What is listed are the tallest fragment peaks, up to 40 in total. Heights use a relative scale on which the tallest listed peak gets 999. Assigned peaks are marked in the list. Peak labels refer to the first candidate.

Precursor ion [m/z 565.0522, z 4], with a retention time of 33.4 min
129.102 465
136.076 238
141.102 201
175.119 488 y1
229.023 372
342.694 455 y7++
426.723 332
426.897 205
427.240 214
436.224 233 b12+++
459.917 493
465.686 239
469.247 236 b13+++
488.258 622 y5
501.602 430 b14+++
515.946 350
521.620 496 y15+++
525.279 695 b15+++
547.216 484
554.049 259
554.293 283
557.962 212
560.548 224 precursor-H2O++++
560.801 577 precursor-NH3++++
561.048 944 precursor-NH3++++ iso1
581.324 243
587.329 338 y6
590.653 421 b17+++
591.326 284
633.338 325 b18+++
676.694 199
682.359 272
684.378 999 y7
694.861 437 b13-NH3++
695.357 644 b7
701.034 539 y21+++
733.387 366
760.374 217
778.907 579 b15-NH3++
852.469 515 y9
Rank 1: RGPTPADRDRPSVPAPVQAGGR
How sure: 0.90
Mods: none; Formula: C94H157N35O30; Monoisotopic mass: 2256.1836 Da; Precursor error: -1.7 ppm; Bond coverage: 10 of 21; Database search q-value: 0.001

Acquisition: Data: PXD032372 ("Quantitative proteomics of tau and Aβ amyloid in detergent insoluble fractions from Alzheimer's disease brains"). The sample material stems from Homo sapiens. Conditions of this sample: material: frontal cortex; clinical group: Alzheimer's disease. The enzyme used for digestion was trypsin. Instrument: Orbitrap Eclipse; fragmentation: HCD.